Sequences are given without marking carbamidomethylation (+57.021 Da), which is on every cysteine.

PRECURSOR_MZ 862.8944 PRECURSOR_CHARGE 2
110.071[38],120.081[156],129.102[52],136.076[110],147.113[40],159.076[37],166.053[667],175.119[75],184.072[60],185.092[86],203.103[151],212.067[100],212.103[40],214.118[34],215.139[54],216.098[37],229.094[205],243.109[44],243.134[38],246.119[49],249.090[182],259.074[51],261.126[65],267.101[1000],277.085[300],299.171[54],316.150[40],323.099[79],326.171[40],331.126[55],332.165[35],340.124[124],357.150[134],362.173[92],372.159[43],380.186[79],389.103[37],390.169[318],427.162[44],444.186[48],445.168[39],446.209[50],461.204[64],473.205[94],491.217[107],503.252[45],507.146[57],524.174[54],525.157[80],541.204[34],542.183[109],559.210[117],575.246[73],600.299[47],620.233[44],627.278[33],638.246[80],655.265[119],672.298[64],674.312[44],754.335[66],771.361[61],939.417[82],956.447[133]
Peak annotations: 166.053 is y1 +M[Oxidation], 267.101 is y2 +T, 380.186 is y3 +L, 229.094 is b2 +NN, 357.150 is b3 +Q, 444.186 is b4 +S, 559.210 is b5 +D, 672.298 is b6 +I, 771.361 is b7 +V, 956.447 is b9 +NA, 203.103 is y2-CH4SO, 249.090 is y2-H2O, 362.173 is y3-H2O, 491.217 is y4-H2O, 638.246 is y5-H2O, 212.067 is b2-NH3, 340.124 is b3-NH3, 427.162 is b4-NH3, 541.204 is b5-H2O, 542.183 is b5-NH3, 655.265 is b6-NH3, 754.335 is b7-NH3, 939.417 is b9-NH3, 214.118 is int. VN, 215.139 is int. LT, 216.098 is int. QS, 243.109 is int. NQ, 243.134 is int. EL, 259.074 is int. M[Oxidation]E-H2O, 261.126 is int. IM[Oxidation], 277.085 is int. M[Oxidation]E, 299.171 is int. NAI, 316.150 is int. SDI, 331.126 is int. QSD, 332.165 is int. AIM[Oxidation], 372.159 is int. IM[Oxidation]E-H2O, 390.169 is int. IM[Oxidation]E, 445.168 is int. NQSD, 446.209 is int. NAIM[Oxidation], 461.204 is int. AIM[Oxidation]E, 503.252 is int. IM[Oxidation]EL
Possible peptides: {"NNQSDIVNAIM[Oxidation]ELTM[Oxidation]": "99%"}
Monoisotopic mass: 1723.7757 Da; Error: -0.8 ppm; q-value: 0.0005

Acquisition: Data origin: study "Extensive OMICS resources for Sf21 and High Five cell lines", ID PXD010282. The study covers Spodoptera frugiperda and Trichoplusia ni. Conditions of this sample: strain: Sf21; material: cells; extract: tryptic peptides, high pH reversed-phase prefractionated; method: MaxQuant Andromeda peak list, HCD FTMS. The peptides result from digestion with trypsin. Multiply charged fragments may be listed at their singly charged m/z, since the data were charge-deconvoluted.